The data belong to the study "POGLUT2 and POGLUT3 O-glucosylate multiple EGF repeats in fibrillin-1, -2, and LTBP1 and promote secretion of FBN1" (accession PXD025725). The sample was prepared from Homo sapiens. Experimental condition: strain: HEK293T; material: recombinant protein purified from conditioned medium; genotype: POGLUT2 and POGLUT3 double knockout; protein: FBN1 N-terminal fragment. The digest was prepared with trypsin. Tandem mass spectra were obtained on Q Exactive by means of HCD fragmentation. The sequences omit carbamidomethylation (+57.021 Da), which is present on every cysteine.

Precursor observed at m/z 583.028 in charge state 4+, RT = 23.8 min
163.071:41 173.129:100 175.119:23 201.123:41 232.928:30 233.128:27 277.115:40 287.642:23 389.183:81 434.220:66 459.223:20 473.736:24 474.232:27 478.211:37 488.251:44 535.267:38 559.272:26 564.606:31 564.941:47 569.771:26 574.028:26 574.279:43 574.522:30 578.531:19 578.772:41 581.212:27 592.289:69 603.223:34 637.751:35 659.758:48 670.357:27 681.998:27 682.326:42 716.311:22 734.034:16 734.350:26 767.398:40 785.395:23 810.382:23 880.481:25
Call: EGVLKEEILLACEGGTGTCVR with a calcium ion in place of two protons (+37.947 Da); the site is not settled, probability 40%
Peak assignments: 175.119: y(1); 434.220: y(3); 535.267: y(4); 592.289: y(5); 603.223: y(11)^2+; 716.311: y(13)^2+; 681.998: y(18)^3+; 574.279: y(5)-H2O; 287.642: y(5)-H2O^2+; 767.398: b(7)-H2O; 880.481: b(8)-H2O; 578.531: prec-H2O^4+; 578.772: prec-NH3^4+; 682.326: y(18)^3+ iso1